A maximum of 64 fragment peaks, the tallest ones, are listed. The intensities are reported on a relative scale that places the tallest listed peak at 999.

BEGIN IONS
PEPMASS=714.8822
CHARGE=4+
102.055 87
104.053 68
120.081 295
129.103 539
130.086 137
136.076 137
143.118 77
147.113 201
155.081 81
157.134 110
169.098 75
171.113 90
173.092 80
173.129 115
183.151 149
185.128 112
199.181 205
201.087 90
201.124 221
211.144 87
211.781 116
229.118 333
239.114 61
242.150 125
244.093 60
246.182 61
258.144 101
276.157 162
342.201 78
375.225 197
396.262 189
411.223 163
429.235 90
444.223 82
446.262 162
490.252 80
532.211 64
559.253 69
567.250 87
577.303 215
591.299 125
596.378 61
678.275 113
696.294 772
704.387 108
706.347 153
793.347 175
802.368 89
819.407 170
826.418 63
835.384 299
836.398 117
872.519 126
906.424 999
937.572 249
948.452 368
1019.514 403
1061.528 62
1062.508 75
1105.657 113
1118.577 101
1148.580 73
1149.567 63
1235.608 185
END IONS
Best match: IDLSLKPGLPAFQDTAAVLAEEMAVEK
Chance of being right: 99%
Mods: none; Chemical formula: C128H210N30O41S; Intensity explained: 65%; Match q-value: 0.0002; From protein: D-ribose pyranase (rbsD, P36946); Species: Bacillus subtilis; Neutral mass: 2855.500 Da; Order not fixed by the main ion series: I1-D2, L5-L9, P10-A11, F12-A17
Peak identities:
  102.055 imm E
  104.053 imm M
  120.081 imm F
  129.103 y1-H2O
  130.086 y1-NH3
  143.118 internal GL-CO
  147.113 y1
  155.081 internal PG
  157.134 internal LA-CO
  169.098 internal PA
  171.113 internal GL
  173.092 internal TA
  183.151 internal LP-CO
  185.128 internal LA
  201.087 internal AE
  201.124 a2
  211.144 internal LP
  229.118 b2
  242.150 internal AAV
  244.093 internal QD
  258.144 y2-H2O
  276.157 y2
  342.201 b3
  375.225 y3
  396.262 internal LKPG
  411.223 b4-H2O
  429.235 b4
  444.223 internal PAFQ
  446.262 y4
  559.253 internal PAFQD
  577.303 y5
  706.347 y6
  835.384 y7
  906.424 y8
  937.572 b9
  1019.514 y9
  1105.657 b11
  1118.577 y10

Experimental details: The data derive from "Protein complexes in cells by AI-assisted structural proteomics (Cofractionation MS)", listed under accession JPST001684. organism=Bacillus subtilis subsp. subtilis str. 168. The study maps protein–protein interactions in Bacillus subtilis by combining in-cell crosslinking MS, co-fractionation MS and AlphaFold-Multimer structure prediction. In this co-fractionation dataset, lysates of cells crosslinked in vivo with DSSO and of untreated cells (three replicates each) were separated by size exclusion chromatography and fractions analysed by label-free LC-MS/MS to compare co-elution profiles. Sample conditions: strain: 168. The protease used was trypsin. The experiment used Q Exactive as its mass spectrometer.